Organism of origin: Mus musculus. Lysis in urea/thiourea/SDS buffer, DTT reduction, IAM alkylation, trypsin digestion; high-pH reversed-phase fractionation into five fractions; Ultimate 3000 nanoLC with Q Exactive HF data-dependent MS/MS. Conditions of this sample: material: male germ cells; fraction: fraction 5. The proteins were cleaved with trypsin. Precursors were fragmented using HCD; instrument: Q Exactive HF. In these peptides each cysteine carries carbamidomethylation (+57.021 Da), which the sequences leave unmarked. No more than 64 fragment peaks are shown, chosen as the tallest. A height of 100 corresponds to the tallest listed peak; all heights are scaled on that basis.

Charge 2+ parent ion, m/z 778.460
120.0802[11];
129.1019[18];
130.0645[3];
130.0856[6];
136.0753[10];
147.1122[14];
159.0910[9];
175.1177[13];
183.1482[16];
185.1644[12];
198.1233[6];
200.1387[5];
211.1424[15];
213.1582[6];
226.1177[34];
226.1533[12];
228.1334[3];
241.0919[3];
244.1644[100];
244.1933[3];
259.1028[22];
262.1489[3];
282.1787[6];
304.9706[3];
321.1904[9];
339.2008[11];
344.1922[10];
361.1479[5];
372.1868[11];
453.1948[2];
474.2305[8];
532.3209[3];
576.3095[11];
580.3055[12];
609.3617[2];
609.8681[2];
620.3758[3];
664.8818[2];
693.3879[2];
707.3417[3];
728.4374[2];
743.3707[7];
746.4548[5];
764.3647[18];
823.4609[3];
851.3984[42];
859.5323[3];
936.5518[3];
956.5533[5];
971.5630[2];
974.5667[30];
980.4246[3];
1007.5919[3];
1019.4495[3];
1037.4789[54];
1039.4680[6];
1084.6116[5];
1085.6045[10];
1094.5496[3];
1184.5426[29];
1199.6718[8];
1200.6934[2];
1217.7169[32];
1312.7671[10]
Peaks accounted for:
147.1122  y1
244.1644  y2
823.4609  y7
936.5518  y8
1007.5919  y9
1217.7169  y11
609.3617  y11^2
211.1424  b2
339.2008  b3
620.3758  b6
971.5630  b9
1312.7671  b12
129.1019  y1-H2O
130.0856  y1-NH3
226.1533  y2-H2O
1200.6934  y11-NH3
664.8818  y12-NH3^2
321.1904  b3-H2O
532.3209  b5-NH3
183.1482  a2
282.1787  internal-PLA
609.8681  y11^2 13C
Best candidate: LPQPLAIHTLLDPK
Posterior probability: 0.99
Modified residues: none
Theoretical neutral mass: 1554.9134 Da
Bonds covered: 8 of 13
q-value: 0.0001
From protein: tRNA (cytidine(32)/guanosine(34)-2'-O)-methyltransferase (Ftsj1, Q8CBC7)
Location: 303-316
Protein's organism: Mus musculus
Observed mass: 1554.905 Da
Order not fixed by the main ion series: L1-P2, P4-L5, H8-T9, L10-D12